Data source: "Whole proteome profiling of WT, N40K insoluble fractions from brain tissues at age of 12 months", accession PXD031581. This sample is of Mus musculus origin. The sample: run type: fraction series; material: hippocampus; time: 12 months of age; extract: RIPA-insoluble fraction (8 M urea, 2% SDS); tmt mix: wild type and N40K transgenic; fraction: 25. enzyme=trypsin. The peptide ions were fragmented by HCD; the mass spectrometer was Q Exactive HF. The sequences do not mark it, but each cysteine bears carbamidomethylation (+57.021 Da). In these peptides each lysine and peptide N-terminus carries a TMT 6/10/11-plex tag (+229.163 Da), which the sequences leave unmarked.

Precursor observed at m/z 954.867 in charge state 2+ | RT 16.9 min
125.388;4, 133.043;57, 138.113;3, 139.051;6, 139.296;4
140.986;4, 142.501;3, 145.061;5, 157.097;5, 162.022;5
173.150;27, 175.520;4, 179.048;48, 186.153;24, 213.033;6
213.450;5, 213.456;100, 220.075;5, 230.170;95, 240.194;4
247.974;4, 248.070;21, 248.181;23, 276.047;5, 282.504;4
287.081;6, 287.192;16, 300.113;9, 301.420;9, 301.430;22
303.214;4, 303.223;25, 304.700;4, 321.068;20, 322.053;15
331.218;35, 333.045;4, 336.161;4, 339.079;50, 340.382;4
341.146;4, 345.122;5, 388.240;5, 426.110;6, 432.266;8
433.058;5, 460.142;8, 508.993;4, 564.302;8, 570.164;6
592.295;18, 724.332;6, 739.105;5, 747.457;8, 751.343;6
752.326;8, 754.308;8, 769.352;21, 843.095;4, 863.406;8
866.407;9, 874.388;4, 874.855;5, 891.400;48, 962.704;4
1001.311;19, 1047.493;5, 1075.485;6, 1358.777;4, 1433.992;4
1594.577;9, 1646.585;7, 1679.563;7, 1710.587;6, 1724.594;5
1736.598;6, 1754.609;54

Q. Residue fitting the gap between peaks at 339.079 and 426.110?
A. Difference 87.031, in line with serine (S) (residue mass 87.032).

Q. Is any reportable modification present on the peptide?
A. No reportable modification.

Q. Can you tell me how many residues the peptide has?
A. 14 residues.

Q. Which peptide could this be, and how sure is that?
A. TTCCRPSCSSGSCC (prob. 0.99)

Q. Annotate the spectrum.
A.
* 179.048 = y_1
* 339.079 = y_2
* 426.110 = y_3
* 570.164 = y_5
* 1001.311 = y_9
* 331.218 = b_1
* 432.266 = b_2
* 592.295 = b_3
* 752.326 = b_4
* 321.068 = y_2-H2O
* 891.400 = b_5-NH3
* 1075.485 = b_7-NH3
* 303.223 = a_1
* 564.302 = a_3
* 724.332 = a_4
* 345.122 = int(PSC)
* 133.043 = imm. C(cam)
* 230.170 = cleaved tag

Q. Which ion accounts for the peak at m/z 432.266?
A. Assignment for m/z 432.266: b_2, i.e. the first 2 residues (TT), charge 1+.

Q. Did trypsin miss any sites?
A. No missed cleavages.

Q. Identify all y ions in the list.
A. y1, y2, y3, y5 and y9.

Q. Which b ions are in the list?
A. b1, b2, b3 and b4.